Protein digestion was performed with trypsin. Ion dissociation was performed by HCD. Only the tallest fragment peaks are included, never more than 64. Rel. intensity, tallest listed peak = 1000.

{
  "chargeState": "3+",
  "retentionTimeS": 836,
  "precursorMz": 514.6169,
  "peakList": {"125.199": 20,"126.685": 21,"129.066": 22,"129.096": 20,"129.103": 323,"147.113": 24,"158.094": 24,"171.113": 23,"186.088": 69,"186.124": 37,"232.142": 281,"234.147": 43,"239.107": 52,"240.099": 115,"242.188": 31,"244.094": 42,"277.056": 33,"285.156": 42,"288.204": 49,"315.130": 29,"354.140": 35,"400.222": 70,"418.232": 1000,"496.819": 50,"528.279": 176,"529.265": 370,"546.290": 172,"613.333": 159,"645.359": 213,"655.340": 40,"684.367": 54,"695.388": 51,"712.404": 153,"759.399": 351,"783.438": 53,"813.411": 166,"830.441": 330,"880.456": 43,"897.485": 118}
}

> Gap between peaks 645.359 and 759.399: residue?
The spacing comes out at 114.040. That corresponds to asparagine (N), residue mass 114.043.

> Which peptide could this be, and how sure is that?
LKQNEVANVQPSSK
Certainty: very strong, 99%

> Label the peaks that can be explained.
y1 at 147.113; y2 at 234.147; y4 at 418.232; y5 at 546.290; y6 at 645.359; y7 at 759.399; y8 at 830.441; b2 at 242.188; b5 at 613.333; b6 at 712.404; b7 at 783.438; b8 at 897.485; y1-H2O at 129.103; y4-H2O at 400.222; y5-H2O at 528.279; y5-NH3 at 529.265; y8-NH3 at 813.411; b8-NH3 at 880.456; int. AN-CO at 158.094; int. VA at 171.113; int. AN at 186.088; int. NE at 244.094; int. VAN at 285.156